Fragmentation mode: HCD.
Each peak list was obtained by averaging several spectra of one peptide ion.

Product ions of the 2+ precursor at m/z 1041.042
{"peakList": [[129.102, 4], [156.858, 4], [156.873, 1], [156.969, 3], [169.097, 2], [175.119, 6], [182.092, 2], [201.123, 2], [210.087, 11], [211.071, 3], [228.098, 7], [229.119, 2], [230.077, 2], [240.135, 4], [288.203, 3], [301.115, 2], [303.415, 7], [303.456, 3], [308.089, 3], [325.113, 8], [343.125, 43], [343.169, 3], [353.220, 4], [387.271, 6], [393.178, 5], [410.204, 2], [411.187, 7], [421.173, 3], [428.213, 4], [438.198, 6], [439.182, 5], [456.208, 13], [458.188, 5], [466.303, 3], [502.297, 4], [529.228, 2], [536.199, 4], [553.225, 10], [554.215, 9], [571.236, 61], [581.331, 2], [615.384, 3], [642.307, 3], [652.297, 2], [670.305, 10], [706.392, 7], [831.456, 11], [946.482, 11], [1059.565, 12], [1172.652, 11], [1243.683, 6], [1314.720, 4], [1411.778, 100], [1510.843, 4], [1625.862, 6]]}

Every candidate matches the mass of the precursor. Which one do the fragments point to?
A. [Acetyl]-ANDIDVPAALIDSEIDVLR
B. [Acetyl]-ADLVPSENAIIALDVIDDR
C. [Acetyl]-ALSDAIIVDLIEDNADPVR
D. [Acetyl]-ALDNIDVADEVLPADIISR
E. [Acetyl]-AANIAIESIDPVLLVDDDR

[Acetyl]-ANDIDVPAALIDSEIDVLR, candidate A. How many b and y ions does each candidate match? 20 for A, 1 for B, 1 for C, 3 for D and 1 for E.

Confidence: 99%
Marked peaks:
int. PA	169.097
y1	175.119
int. DI-CO	201.123
b2-H2O	210.087
b2-NH3	211.071
b2	228.098
int. DI	229.119
int. ND	230.077
int. PAA	240.135
y2	288.203
b3-H2O	325.113
b3	343.125
int. PAAL	353.220
y3	387.271
a4	428.213
b4-H2O	438.198
b4-NH3	439.182
b4	456.208
int. NDID	458.188
int. PAALI	466.303
y4	502.297
b5-H2O	553.225
b5	571.236
int. PAALID	581.331
y5	615.384
a6	642.307
b6-H2O	652.297
b6	670.305
y13++	706.392
y7	831.456
y8	946.482
y9	1059.565
y10	1172.652
y11	1243.683
y12	1314.720
y13	1411.778
y14	1510.843
y15	1625.862